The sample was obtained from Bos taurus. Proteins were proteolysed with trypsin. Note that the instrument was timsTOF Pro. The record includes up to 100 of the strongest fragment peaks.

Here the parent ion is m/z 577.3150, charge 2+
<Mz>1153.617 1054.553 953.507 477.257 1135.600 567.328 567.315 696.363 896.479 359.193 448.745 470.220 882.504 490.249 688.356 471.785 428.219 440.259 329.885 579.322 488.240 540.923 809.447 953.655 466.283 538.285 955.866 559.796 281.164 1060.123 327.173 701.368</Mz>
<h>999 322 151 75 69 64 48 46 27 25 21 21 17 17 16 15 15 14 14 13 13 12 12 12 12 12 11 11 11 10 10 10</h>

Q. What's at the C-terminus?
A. R, arginine.

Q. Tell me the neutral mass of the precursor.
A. 1152.615 Da, calculated as (m/z − 1.00728) × 2.

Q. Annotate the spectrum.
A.
m/z 466.283: y3 +KYR
m/z 567.328: y4 +T
m/z 696.363: y5 +E
m/z 809.447: y6 +L
m/z 896.479: y7 +S
m/z 448.745: y7 2+
m/z 953.507: y8 +G
m/z 477.257: y8 2+
m/z 1054.553: y9 +T
m/z 688.356: b7
m/z 490.249: b9 2+ +KY
m/z 440.259: b5-H2O
m/z 1153.617: precursor
m/z 359.193: int. ETK

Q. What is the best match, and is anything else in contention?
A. VTGSLETKYR [0.99]

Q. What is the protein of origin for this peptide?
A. Non-selective voltage-gated ion channel VDAC1 (VDAC1, P45879), residues 54 to 63.

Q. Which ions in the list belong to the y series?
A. y3, y4, y5, y6, y7, y8 and y9.